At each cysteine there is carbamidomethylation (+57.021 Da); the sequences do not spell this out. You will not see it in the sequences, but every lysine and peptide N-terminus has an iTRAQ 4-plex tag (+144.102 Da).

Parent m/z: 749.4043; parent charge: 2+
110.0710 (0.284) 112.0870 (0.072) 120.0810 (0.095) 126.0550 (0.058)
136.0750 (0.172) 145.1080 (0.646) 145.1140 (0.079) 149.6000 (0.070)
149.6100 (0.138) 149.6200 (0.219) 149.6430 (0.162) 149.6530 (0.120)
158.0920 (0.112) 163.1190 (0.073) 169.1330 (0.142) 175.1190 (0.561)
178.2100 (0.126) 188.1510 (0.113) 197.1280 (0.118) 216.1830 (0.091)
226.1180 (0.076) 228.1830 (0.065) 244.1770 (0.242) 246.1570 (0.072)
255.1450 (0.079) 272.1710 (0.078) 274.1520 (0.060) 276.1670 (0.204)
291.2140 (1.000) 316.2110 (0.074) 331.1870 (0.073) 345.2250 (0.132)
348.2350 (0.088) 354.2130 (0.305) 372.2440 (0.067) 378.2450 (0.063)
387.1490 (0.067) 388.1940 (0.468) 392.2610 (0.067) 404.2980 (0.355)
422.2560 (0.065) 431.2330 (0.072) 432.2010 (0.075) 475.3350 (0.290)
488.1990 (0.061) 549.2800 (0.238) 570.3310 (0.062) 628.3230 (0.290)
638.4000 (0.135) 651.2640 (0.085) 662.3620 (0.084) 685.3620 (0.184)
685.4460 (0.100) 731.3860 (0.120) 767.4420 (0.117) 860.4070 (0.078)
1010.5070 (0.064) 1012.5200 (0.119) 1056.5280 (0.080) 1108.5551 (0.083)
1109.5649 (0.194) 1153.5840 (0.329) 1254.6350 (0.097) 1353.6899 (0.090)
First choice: VTPSSDEYALK (secure, 99%)
Mods: only the fixed ones; Calculated monoisotopic mass: 1496.7966 Da; Matched intensity: 38%; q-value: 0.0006; Protein match: Coiled-coil domain-containing protein 39 (Ccdc39, Q9D5Y1); Protein positions: 716-726; Taxon: Mus musculus; Precursor neutral mass: 1496.794 Da
Peak assignments: 291.2140 y1; 145.1080 intact tag; 404.2980 y2; 1153.5840 y9; 475.3350 y3; 244.1770 b1; 136.0750 imm. Y; 638.4000 y4; 345.2250 b2; 767.4420 y5; 1254.6350 y10; 216.1830 a1; 1056.5280 y8; 860.4070 b7; 387.1490 PSSD internal

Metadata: The biological material was derived from Mus musculus. Sample conditions: material: sperm; itraq mix: Cmtm4 knockout and wild type. Protease for the digest: trypsin. Measurements were performed with Q Exactive as the instrument.